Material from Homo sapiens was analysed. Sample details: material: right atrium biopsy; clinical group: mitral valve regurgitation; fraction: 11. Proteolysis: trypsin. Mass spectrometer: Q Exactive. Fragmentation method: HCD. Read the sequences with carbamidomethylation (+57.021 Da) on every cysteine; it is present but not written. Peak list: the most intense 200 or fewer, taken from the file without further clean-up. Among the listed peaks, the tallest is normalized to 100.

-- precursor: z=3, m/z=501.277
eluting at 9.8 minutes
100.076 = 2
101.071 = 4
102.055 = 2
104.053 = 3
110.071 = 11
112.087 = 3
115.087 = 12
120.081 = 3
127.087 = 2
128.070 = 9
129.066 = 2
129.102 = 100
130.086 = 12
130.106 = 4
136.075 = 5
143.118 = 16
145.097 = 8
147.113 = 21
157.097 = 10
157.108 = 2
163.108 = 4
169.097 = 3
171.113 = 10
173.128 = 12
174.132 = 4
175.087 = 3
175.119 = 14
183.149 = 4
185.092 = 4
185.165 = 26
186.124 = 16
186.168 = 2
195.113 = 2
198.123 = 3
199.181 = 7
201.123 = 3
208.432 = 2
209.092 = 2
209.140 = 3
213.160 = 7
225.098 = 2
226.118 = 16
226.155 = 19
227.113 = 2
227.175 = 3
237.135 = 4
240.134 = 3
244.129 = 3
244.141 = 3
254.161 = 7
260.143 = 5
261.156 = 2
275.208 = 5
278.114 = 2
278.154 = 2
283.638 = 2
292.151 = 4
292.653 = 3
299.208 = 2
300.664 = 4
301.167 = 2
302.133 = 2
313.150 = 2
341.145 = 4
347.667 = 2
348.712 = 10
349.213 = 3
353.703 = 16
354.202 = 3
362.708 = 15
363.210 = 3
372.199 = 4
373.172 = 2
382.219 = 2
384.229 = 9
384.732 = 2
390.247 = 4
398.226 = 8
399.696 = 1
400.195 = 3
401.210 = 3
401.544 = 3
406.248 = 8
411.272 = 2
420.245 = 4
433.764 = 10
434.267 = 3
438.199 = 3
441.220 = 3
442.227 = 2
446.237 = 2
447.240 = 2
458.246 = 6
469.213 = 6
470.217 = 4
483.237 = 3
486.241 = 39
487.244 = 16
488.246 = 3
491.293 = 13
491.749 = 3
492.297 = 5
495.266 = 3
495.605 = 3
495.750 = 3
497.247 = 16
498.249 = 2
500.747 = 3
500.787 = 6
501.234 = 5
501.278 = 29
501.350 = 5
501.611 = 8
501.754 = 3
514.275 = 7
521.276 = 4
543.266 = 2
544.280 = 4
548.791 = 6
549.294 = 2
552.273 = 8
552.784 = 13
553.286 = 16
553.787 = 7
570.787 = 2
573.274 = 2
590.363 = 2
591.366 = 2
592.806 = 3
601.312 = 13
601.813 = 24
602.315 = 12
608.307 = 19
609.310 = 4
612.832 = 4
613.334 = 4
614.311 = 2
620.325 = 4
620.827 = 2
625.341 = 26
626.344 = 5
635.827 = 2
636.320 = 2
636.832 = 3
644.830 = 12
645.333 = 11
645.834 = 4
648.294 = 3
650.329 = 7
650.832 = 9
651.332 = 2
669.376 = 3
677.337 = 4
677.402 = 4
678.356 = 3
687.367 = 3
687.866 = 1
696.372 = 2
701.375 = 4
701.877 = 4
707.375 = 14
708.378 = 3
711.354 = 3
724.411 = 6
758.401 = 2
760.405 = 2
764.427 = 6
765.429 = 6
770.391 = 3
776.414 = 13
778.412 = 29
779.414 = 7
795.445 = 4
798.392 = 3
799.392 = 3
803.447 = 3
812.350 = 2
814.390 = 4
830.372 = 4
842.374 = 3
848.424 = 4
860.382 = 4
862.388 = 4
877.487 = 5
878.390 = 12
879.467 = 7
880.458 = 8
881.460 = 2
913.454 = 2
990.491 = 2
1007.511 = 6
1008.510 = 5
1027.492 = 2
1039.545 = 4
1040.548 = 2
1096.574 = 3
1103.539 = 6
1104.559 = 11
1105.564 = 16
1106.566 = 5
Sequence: RPQDKVAVSDMKK
Certainty: 99%
Theoretical neutral mass: 1500.8082 Da | Matched intensity: 33% | Bond coverage: 11 of 12 | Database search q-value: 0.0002 | Measured neutral mass: 1500.809 Da
Peak labels: y1 at 147.11 | y2 at 275.21 | y3 at 406.25 | y4 at 521.28 | y5 at 608.31 | y6 at 707.38 | y7 at 778.41 | y8 at 877.49 | b2 at 254.16 | b3 at 382.22 | b4 at 497.25 | b5 at 625.34 | b6 at 724.41 | b6(2+) at 362.71 | b7 at 795.45 | b7(2+) at 398.23 | b10 at 1096.57 | b10(2+) at 548.79 | b11(2+) at 614.31 | b12(2+) at 678.36 | y1-H2O at 129.10 | y1-NH3 at 130.09 | y3-NH3(2+) at 195.11 | y7-H2O at 760.41 | b2-NH3 at 237.14 | b6-H2O(2+) at 353.70 | parent-NH3(3+) at 495.61 | parent(3+) at 501.28 | internal KVA at 299.21 | internal VSD at 302.13 | internal PQD at 341.15 | internal AVSD at 373.17 | imm Q at 101.07 | imm M at 104.05 | imm R-NH3 at 112.09 | y1-H2O 13C at 130.11 | b6-H2O(2+) 13C at 354.20 | b6(2+) 13C at 363.21 | b4 13C at 498.25 | parent(3+) 13C at 501.61 | b10(2+) 13C at 549.29 | y5 13C at 609.31 | b5 13C at 626.34 | y6 13C at 708.38 | y7 13C at 779.41